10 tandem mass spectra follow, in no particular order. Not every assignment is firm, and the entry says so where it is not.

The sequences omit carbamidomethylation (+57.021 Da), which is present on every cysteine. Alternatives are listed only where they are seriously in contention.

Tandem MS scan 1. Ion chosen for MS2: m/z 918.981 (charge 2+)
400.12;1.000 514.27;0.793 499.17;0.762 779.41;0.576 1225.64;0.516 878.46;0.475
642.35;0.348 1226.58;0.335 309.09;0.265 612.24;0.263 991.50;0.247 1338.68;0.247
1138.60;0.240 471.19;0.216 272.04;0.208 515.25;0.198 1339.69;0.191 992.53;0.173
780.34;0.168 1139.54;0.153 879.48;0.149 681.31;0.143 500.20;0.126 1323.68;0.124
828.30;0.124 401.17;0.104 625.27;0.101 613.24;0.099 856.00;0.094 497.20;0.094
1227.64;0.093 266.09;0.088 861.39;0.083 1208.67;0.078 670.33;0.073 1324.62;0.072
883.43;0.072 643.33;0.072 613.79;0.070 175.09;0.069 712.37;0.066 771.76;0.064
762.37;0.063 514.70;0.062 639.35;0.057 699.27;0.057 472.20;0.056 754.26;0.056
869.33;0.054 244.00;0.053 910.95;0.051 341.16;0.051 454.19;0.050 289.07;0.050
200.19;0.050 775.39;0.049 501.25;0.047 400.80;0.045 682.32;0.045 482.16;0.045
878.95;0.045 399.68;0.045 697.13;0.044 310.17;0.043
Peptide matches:
1. (pyro)-QCQVLSFIVHKPNQR [99%]
Annotation:
175.09  y1
244.00  a2
272.04  b2
400.12  b3
471.19  a4
482.16  b4-NH3
497.20  y4-NH3
499.17  b4
500.20  b4 M+1
514.27  y4
612.24  b5
613.24  b5 M+1
625.27  y5-NH3
642.35  y5
643.33  y5 M+1
681.31  b6-H2O
699.27  b6
762.37  y6-NH3
779.41  y6
780.34  y6 M+1
828.30  b7-H2O
861.39  y7-NH3
878.46  y7
991.50  y8
992.53  y8 M+1
1138.60  y9
1139.54  y9 M+1
1208.67  y10-NH3
1225.64  y10
1226.58  y10 M+1
1323.68  b11
1324.62  b11 M+1
1338.68  y11
1339.69  y11 M+1

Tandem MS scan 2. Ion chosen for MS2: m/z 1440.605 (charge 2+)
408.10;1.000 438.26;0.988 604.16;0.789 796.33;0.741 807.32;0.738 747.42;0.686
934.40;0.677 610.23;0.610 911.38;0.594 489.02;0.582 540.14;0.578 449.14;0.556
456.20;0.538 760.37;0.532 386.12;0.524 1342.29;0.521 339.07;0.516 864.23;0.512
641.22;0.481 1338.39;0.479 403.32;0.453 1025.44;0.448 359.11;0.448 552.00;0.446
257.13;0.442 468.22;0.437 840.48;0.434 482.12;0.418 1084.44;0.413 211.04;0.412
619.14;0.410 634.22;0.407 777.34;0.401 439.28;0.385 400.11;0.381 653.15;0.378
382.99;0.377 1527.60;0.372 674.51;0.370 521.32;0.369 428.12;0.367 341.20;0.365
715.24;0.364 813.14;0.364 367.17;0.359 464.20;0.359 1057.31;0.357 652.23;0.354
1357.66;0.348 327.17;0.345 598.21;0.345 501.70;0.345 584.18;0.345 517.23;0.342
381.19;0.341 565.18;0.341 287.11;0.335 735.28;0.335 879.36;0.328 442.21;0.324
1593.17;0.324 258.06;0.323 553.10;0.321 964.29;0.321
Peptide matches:
1. GM(ox)EDGIDEGMSAVTGQFDIDWGDYQK [80%]
2. GMEDGIDEGM(ox)SAVTGQFDIDWGDYQK [10%]
These differ only in where the modification sits.
Annotation (top candidate):
257.13  y2-H2O
438.26  y3
439.28  y3 M+1
449.14  b4
610.23  y5
619.14  b6
796.33  y6
911.38  y7

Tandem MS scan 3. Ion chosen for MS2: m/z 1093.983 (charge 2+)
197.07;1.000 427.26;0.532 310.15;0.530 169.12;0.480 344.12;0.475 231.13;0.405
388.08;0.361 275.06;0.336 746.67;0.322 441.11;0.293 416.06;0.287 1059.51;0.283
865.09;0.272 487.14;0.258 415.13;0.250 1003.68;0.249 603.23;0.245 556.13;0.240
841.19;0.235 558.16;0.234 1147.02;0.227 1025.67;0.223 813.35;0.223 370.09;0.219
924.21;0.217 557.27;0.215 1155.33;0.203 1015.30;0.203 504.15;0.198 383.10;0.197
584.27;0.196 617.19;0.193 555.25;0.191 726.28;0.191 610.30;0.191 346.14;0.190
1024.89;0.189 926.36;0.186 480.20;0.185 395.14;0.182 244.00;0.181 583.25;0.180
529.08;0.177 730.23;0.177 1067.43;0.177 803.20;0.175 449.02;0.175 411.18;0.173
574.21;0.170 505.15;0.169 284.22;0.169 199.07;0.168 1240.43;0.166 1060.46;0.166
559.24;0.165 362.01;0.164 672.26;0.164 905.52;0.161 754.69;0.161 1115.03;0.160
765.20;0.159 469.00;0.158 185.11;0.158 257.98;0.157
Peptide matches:
1. CNSAASVGEYSASMDETPVLV [90%]
Annotation:
231.13  y2
257.98  b2-NH3
275.06  b2
344.12  b3-H2O
362.01  b3
415.13  b4-H2O
416.06  b4-NH3
427.26  y4
487.14  b5-NH3
504.15  b5
574.21  b6-NH3
672.26  b7-H2O
730.23  b8-NH3

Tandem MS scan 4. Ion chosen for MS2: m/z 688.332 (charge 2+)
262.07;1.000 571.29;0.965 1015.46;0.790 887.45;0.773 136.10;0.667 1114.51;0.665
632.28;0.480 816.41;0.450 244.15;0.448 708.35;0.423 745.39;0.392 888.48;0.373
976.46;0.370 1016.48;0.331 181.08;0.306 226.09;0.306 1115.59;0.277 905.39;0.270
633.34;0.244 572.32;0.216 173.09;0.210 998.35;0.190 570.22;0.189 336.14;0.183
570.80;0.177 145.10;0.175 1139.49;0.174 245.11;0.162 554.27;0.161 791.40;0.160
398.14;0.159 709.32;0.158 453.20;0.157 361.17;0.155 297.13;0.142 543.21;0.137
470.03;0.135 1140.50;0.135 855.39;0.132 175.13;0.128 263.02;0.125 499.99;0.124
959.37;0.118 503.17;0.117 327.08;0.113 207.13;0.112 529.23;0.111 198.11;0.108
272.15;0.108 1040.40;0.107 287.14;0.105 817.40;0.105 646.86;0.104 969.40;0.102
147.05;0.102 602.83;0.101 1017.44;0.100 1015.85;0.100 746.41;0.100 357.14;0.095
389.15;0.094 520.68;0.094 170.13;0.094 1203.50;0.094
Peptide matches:
1. TAYANM(ox)HPWLR [99%]
Annotation:
136.10  imm Y
145.10  a2
173.09  b2
175.13  y1
336.14  b3
389.15  b4-H2O
503.17  b5-H2O
520.68  y8^2
554.27  y4-NH3
571.29  y4
572.32  y4 M+1
708.35  y5
709.32  y5 M+1
855.39  y6
969.40  y7
1040.40  y8
1203.50  y9

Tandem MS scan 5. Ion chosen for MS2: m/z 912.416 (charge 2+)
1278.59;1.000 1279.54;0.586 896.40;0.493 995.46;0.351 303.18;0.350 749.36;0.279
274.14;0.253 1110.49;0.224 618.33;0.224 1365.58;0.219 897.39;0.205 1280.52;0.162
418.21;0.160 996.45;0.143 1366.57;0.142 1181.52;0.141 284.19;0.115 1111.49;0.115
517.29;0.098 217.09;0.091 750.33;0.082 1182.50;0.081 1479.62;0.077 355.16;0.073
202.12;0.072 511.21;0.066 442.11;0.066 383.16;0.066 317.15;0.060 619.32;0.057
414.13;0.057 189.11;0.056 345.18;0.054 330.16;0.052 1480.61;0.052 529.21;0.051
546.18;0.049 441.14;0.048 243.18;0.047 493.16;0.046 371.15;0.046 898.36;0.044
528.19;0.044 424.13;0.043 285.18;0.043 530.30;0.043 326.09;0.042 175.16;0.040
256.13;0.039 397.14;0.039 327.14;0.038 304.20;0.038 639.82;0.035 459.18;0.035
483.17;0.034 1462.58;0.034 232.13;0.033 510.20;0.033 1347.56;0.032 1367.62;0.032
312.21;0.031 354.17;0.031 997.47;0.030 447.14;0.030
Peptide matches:
1. SEGANSPADVFMTVDAGR [99%]
Annotation:
175.16  y1
189.11  a2
217.09  b2
232.13  y2
256.13  b3-H2O
274.14  b3
303.18  y3
317.15  a4
345.18  b4
418.21  y4
441.14  b5-H2O
442.11  b5-NH3
459.18  b5
517.29  y5
528.19  b6-H2O
529.21  b6-NH3
546.18  b6
618.33  y6
619.32  y6 M+1
639.82  y12^2
749.36  y7
750.33  y7 M+1
896.40  y8
897.39  y8 M+1
995.46  y9
996.45  y9 M+1
1110.49  y10
1111.49  y10 M+1
1181.52  y11
1182.50  y11 M+1
1278.59  y12
1279.54  y12 M+1
1347.56  y13-H2O
1365.58  y13
1366.57  y13 M+1
1462.58  y14-NH3
1479.62  y14
1480.61  y14 M+1

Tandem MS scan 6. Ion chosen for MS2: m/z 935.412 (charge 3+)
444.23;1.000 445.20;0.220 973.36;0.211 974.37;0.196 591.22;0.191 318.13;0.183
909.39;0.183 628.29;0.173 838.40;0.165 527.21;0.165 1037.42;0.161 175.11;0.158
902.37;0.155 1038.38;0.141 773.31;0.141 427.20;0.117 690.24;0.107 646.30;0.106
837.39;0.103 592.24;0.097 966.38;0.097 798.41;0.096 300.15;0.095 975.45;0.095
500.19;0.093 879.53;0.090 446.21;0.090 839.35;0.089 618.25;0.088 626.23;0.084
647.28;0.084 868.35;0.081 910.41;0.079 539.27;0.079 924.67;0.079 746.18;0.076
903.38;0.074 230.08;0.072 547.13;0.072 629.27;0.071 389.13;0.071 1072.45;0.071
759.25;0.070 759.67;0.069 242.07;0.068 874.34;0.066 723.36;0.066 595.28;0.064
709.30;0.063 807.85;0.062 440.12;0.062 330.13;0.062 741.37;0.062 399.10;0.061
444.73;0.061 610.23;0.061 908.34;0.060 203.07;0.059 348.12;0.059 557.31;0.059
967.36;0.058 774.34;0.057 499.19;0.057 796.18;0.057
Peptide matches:
1. TTDVTGAIESFTADDGSVAEM(ox)VM(ox)PGDR [90%]
Annotation:
175.11  y1
203.07  b2
300.15  b3-H2O
318.13  b3
330.13  y3-NH3
399.10  b4-H2O
427.20  y4-NH3
444.23  y4
500.19  b5-H2O
557.31  b6-H2O
591.22  y5
592.24  y5 M+1
618.25  a7
628.29  b7-H2O
629.27  b7-H2O M+1
646.30  b7
690.24  y6
741.37  b8-H2O
759.25  b8
837.39  y7
966.38  y8
967.36  y8 M+1
1037.42  y9

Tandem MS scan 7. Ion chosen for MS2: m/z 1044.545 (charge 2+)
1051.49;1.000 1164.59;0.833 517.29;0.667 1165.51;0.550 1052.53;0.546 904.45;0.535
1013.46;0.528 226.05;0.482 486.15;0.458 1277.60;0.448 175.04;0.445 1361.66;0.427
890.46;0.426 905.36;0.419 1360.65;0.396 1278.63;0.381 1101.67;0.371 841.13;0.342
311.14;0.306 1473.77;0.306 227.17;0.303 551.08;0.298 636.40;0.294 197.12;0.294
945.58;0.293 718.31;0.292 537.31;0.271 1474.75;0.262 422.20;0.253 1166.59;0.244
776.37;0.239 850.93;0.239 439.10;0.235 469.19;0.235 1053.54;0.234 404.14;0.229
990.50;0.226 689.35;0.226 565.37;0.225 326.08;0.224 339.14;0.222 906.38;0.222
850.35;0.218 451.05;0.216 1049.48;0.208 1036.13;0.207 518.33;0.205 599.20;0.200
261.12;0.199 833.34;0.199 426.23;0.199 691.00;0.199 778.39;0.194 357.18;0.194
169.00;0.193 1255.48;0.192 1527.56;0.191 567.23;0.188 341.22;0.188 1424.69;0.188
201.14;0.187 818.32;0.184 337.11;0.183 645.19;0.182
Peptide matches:
1. VPEPQIM(ox)IIFGASGDLTQR [99%]
Annotation:
169.00  a2
175.04  y1
197.12  b2
326.08  b3
404.14  y3
517.29  y4
518.33  y4 M+1
636.40  a6
689.35  y6
776.37  y7
833.34  y15^2
904.45  y9
1051.49  y10
1052.53  y10 M+1
1164.59  y11
1165.51  y11 M+1
1277.60  y12
1278.63  y12 M+1
1424.69  y13

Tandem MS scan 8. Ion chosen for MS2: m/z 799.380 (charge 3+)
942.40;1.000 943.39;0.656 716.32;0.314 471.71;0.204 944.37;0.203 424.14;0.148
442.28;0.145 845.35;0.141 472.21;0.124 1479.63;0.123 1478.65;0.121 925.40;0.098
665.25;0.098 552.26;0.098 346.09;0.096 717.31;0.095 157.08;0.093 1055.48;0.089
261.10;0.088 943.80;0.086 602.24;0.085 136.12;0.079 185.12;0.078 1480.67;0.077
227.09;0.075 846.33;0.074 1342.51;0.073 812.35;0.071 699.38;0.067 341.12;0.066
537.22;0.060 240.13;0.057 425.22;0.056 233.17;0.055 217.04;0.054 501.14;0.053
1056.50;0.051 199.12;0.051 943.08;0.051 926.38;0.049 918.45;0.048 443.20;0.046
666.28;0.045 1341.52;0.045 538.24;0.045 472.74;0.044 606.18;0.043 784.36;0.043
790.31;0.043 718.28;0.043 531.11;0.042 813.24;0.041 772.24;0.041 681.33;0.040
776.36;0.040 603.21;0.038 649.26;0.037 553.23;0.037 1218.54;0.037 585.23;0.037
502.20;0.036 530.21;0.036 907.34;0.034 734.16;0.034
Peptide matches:
1. LASEEMEKPYYIPENCPIGR [99%]
Annotation:
136.12  imm Y
157.08  a2 or y1-H2O
185.12  b2
424.14  y4-H2O
442.28  y4
443.20  y4 M+1
471.71  y8^2
530.21  b5
585.23  y5-NH3
602.24  y5
603.21  y5 M+1
699.38  y6-NH3
716.32  y6
717.31  y6 M+1
772.24  b7-H2O
776.36  b13^2
790.31  b7
845.35  y7
846.33  y7 M+1
918.45  b8
942.40  y8
1055.48  y9
1056.50  y9 M+1
1218.54  y10
1341.52  b11
1478.65  y12
1479.63  y12 M+1

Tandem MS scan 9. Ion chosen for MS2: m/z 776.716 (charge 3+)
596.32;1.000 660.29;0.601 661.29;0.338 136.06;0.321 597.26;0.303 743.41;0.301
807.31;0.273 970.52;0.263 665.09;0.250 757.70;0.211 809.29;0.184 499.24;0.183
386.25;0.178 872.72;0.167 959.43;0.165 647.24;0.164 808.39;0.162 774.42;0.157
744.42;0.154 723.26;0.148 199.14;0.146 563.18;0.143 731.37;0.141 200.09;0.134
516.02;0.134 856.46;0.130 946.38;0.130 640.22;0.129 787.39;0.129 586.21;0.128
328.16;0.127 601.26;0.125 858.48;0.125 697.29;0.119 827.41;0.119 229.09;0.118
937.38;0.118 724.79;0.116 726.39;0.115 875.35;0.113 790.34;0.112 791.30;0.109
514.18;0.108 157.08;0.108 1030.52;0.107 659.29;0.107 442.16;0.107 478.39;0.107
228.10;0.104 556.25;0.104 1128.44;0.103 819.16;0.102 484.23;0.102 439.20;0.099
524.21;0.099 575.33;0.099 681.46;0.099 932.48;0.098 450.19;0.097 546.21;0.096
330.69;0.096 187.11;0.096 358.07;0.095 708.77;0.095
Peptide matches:
1. GEYPFTITNDGVNIFPLGAM(ox)R [90%]
Annotation:
136.06  imm Y
157.08  y1-H2O
187.11  b2
330.69  y6^2
450.19  y4
546.21  y5-NH3
563.18  y5
596.32  y11^2
660.29  y6
661.29  y6 M+1
790.34  b7-H2O or y7-NH3
807.31  y7

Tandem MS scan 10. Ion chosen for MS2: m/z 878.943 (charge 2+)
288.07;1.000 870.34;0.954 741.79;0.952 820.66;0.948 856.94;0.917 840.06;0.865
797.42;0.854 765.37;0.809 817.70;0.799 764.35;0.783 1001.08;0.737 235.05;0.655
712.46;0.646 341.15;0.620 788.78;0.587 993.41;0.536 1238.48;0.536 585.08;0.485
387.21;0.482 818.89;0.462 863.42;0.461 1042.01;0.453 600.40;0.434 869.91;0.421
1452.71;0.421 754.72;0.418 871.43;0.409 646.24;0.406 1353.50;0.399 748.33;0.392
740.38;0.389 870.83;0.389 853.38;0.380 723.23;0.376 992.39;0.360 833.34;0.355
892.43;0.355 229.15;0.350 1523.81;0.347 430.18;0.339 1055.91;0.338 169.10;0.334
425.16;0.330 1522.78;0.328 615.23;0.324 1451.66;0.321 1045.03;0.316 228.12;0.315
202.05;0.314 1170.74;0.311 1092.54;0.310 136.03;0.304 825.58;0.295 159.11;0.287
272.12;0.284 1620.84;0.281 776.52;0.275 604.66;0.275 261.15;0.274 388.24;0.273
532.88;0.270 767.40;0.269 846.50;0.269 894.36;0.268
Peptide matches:
1. HPAVNFVIDSWQTSR [90%]
Annotation:
159.11  imm W
235.05  b2
288.07  b3-H2O
387.21  b4-H2O
748.33  b13^2 or b7-NH3
764.35  y6
765.37  b7
869.91  parent-H2O^2
992.39  y8
993.41  b9
1238.48  y10
1451.66  y12
1522.78  y13
1523.81  y13 M+1

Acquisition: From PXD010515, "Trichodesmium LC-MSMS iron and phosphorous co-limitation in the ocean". This sample is of Trichodesmium erythraeum IMS101 origin. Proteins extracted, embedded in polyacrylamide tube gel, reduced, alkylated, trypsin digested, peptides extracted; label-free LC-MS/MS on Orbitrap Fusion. Recorded for this sample: strain: IMS101. Enzymatic digestion was performed using trypsin. Data acquired on Orbitrap Fusion. Fragments were measured at unit resolution, so match them within 0.5 m/z.